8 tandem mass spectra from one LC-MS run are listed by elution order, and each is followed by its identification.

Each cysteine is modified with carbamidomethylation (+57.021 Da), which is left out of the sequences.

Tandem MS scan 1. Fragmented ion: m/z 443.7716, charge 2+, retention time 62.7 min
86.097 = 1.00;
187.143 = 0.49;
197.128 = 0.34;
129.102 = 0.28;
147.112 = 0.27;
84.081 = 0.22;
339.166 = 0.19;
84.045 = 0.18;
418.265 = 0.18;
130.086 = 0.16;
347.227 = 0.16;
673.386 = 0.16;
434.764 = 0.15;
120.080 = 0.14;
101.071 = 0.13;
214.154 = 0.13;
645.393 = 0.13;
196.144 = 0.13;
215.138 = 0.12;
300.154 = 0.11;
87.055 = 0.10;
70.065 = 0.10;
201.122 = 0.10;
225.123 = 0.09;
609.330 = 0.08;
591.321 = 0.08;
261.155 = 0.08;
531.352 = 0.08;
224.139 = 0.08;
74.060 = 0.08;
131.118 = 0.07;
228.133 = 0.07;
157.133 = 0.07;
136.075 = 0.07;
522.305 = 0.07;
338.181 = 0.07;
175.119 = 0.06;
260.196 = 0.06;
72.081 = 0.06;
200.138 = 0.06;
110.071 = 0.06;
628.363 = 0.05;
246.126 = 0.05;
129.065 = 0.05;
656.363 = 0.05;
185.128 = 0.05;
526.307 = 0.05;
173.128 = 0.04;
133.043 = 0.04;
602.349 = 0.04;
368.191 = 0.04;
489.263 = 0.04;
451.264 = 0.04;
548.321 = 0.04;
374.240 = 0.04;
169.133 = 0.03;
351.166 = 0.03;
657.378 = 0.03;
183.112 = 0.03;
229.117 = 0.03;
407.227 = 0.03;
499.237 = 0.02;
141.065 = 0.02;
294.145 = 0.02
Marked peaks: 86.097 immonium L/I, 129.102 y1-H2O, 147.112 y1, 84.081 immonium K-NH3, 339.166 b3-NH3, 84.045 immonium Q-NH3, 418.265 y4, 130.086 y1-NH3, 347.227 y3, 434.764 parent-H2O 2+, 101.071 a1, 214.154 a2, 645.393 y6, 87.055 immonium N, 201.122 y4-NH3 2+, 225.123 b2-NH3, 609.330 b6-H2O, 531.352 y5, 224.139 b2-H2O, 228.133 int LN, 157.133 int LA-CO, 522.305 b5-H2O, 338.181 b3-H2O, 260.196 y2, 200.138 int LN-CO, 628.363 y6-NH3, 185.128 int LA, 451.264 b4-H2O
Proposed peptides:
1) QLNLASLK, probability 99%

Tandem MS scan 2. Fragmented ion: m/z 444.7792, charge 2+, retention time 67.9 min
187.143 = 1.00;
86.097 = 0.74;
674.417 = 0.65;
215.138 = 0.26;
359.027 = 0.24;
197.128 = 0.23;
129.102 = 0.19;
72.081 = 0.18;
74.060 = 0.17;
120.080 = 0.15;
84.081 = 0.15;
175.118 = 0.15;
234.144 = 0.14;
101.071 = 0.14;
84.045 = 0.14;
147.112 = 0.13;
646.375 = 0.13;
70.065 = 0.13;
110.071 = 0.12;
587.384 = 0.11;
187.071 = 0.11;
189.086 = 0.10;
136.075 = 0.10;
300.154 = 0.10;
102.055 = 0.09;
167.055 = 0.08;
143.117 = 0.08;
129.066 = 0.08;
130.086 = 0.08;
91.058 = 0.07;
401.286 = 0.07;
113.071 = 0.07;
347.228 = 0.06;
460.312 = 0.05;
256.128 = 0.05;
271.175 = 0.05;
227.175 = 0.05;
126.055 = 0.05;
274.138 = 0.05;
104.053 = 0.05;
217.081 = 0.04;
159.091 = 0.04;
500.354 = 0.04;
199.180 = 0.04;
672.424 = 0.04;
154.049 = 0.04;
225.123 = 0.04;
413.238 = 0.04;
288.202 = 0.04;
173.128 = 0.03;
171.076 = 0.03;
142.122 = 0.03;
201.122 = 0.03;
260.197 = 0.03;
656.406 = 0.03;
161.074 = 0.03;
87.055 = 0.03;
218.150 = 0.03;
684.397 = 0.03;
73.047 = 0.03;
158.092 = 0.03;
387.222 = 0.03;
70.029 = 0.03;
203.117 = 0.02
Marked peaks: 187.143 a2, 86.097 immonium L/I, 674.417 y6, 215.138 b2, 197.128 b2-H2O, 72.081 immonium V, 74.060 a1, 175.118 y1, 587.384 y5, 401.286 y3, 256.128 int SSV-H2O, 271.175 y2-NH3, 227.175 int LL, 274.138 int SSV, 500.354 y4, 199.180 int LL-CO, 288.202 y2, 173.128 int LS-CO, 201.122 int LS, 656.406 y6-H2O, 158.092 y1-NH3, 387.222 int LSSV
Proposed peptides:
1) TLSSVLLR, probability 99%

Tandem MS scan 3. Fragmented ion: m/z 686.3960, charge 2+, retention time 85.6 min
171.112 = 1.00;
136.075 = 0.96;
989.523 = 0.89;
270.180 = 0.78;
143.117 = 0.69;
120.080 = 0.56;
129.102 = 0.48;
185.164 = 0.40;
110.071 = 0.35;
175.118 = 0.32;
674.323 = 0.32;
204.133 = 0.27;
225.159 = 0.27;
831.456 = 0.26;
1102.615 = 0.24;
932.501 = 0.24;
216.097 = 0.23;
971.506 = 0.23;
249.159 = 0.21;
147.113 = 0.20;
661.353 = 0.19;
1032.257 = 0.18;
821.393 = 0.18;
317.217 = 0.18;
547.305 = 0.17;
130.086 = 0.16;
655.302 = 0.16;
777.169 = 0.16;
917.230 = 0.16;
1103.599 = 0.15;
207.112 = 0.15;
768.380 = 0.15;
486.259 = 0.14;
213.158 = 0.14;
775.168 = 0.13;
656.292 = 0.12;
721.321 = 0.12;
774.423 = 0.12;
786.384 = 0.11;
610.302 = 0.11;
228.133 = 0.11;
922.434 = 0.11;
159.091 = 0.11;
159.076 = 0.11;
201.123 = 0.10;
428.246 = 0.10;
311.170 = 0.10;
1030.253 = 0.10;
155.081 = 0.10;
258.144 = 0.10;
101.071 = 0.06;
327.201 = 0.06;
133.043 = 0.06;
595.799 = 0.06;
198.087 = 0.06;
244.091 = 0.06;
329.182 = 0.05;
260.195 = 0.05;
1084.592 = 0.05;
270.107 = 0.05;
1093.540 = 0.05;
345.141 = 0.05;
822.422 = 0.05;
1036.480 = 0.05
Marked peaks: 171.112 b2, 989.523 y10, 270.180 b3, 143.117 a2, 129.102 y1-H2O, 185.164 int IV-CO, 204.133 y2, 831.456 y8, 1102.615 y11, 932.501 y9, 216.097 int NT, 971.506 y10-H2O, 147.113 y1, 661.353 y6, 317.217 y3, 547.305 y5, 130.086 y1-NH3, 486.259 y10-H2O 2+, 213.158 int IV, 228.133 int LN, 159.076 int GT, 428.246 y4-H2O, 311.170 int LNT-H2O, 198.087 int NT-H2O, 329.182 int LNT, 1084.592 y11-H2O, 345.141 int NTE
Proposed peptides:
1) GIVIGTGLNTEIGK, probability 99%

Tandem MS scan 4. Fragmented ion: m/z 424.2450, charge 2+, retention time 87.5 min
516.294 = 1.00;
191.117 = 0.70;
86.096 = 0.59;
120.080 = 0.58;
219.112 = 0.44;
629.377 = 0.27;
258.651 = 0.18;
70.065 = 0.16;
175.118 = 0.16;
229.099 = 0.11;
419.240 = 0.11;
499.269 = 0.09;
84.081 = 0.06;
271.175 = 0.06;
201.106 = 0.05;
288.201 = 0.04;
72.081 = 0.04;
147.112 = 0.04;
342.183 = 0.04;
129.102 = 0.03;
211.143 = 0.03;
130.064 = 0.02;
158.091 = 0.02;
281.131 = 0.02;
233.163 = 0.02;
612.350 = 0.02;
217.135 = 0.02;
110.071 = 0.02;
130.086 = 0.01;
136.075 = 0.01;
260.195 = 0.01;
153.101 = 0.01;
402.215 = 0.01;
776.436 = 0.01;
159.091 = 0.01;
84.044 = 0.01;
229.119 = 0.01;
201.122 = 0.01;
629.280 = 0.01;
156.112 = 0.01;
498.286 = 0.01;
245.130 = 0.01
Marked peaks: 516.294 y4, 191.117 a2, 86.096 immonium L/I, 120.080 immonium F, 219.112 b2, 629.377 y5, 258.651 y4 2+, 70.065 immonium P, 175.118 y1, 229.099 int PM, 419.240 y3, 499.269 y4-NH3, 271.175 y2-NH3, 201.106 int PM-CO, 288.201 y2, 342.183 int LPM, 211.143 int LP, 158.091 y1-NH3, 612.350 y5-NH3, 217.135 int MI-CO, 402.215 y3-NH3, 498.286 y4-H2O, 245.130 int MI
Proposed peptides:
1) AFLPMIR, probability 99%

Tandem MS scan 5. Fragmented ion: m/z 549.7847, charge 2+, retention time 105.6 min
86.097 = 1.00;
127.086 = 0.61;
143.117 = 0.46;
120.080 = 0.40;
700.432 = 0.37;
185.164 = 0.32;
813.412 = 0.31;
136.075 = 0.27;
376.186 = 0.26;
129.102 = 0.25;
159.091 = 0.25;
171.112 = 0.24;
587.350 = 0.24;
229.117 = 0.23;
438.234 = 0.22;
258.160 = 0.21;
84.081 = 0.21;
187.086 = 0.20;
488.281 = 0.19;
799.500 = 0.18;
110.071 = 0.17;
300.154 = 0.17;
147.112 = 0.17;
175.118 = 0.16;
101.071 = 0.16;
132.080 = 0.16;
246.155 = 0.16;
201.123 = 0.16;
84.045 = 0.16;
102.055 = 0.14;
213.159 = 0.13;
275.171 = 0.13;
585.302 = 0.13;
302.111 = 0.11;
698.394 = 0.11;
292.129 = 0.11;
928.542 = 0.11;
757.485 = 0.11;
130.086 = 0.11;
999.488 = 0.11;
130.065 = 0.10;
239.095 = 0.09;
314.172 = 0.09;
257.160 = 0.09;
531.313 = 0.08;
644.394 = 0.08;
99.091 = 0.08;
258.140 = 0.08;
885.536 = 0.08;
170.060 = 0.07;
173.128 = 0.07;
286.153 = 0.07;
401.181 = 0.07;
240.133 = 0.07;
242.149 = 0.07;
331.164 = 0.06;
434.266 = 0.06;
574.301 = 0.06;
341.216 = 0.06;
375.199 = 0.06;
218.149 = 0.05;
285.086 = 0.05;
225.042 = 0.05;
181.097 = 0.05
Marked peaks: 86.097 immonium L/I, 120.080 immonium F, 813.412 y6, 136.075 immonium Y, 376.186 int DLF, 129.102 y1-H2O, 159.091 immonium W, 438.234 y3, 258.160 a2, 84.081 immonium K-NH3, 147.112 y1, 101.071 immonium Q, 84.045 immonium Q-NH3, 275.171 y2, 585.302 y4, 130.086 y1-NH3, 999.488 y7, 257.160 y2-H2O, 286.153 b2, 401.181 b3
Proposed peptides:
1) VWDLFYQK, probability 99%
Probably co-isolated: GIEVLVLEAR, 2+, precursor 549.83. Ions: 171.112 b2, 175.118 y1, 246.155 y2, 300.154 b3, 375.199 y3, 488.281 y4, 587.350 y5, 700.432 y6, 799.500 y7, 928.542 y8

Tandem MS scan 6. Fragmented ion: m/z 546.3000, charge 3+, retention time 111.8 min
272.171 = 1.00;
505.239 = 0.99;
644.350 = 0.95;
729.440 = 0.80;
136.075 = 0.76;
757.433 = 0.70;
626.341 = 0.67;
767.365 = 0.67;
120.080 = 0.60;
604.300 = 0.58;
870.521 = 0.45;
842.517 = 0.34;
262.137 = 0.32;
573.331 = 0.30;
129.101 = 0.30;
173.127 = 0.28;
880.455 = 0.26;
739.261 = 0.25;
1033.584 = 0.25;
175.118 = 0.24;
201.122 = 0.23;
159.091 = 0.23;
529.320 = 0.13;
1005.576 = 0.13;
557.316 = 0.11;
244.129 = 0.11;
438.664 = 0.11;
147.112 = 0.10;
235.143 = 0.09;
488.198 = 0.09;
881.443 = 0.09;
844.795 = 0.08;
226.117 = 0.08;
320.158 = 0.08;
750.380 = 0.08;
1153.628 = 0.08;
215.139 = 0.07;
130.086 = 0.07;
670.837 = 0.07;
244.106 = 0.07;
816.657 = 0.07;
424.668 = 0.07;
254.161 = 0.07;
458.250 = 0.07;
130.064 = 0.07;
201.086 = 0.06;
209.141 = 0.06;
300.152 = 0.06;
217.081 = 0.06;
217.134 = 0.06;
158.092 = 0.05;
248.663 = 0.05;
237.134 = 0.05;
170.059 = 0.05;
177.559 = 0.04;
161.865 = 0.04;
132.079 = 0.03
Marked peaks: 505.239 y4, 644.350 b6, 729.440 a7, 136.075 immonium Y, 757.433 b7, 626.341 b6-H2O, 767.365 y6, 120.080 immonium F, 604.300 y5, 870.521 b8, 842.517 a8, 262.137 y2, 129.101 y1-H2O, 880.455 y7, 1033.584 b9, 201.122 b3 2+, 159.091 immonium W, 529.320 a5, 557.316 b5, 244.129 y2-H2O, 147.112 y1, 320.158 int YVG, 130.086 y1-NH3, 244.106 int GW, 254.161 b2, 458.250 b4, 237.134 b2-NH3
Proposed peptides:
1) RPFGVSLLYVGWDK, probability 99%

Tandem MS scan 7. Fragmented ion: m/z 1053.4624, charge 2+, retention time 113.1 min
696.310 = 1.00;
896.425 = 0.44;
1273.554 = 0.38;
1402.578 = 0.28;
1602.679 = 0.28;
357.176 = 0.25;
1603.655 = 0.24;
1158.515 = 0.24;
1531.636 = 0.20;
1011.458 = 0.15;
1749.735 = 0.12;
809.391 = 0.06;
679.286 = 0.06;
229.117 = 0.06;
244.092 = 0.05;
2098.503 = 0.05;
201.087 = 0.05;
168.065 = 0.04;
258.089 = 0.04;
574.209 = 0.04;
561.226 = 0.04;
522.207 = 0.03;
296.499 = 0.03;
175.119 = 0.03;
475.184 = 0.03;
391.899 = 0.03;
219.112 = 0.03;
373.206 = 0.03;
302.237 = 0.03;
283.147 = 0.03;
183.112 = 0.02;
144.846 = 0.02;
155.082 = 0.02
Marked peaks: 696.310 y5, 896.425 y7, 1273.554 y10, 1402.578 y11, 1602.679 y13, 357.176 b3, 1158.515 y9, 1531.636 y12, 1011.458 y8, 1749.735 y14, 809.391 y6, 679.286 y5-NH3, 229.117 b2, 244.092 int DQ, 201.087 int AE, 258.089 int PC, 175.119 y1, 219.112 int FA
Proposed peptides:
1) LDQFAEEDFDSLPCYTR, probability 99%

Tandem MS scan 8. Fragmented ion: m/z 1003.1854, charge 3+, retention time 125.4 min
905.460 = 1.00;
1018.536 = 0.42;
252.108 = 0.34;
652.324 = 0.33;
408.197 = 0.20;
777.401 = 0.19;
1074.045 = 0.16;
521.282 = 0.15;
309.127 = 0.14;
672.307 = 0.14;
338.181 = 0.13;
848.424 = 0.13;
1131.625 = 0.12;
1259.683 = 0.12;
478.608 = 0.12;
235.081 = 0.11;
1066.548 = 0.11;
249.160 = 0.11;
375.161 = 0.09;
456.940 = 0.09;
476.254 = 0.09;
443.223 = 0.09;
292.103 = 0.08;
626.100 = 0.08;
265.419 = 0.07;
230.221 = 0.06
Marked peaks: 905.460 y10, 1018.536 y11, 252.108 b2, 652.324 b6, 408.197 b4, 777.401 y8, 521.282 b5, 309.127 b3, 848.424 y9, 1131.625 y12, 1259.683 y13, 235.081 b2-NH3, 443.223 int ANKE, 292.103 b3-NH3
Proposed peptides:
1) NHGVIMPDANKENTLNQLIGAAFGAAGQR, probability 90%

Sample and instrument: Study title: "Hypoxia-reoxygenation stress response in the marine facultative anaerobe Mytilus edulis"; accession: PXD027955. Species: Mytilus edulis. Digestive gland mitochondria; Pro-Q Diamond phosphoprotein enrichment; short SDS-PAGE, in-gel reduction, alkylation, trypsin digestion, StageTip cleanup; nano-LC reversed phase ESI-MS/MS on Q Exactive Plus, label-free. Recorded for this sample: material: digestive gland mitochondria; extract: phosphoprotein enrichment; treatment: hypoxia-reoxygenation (10 min anoxia, 15 min reoxygenation). Cleavage enzyme: trypsin.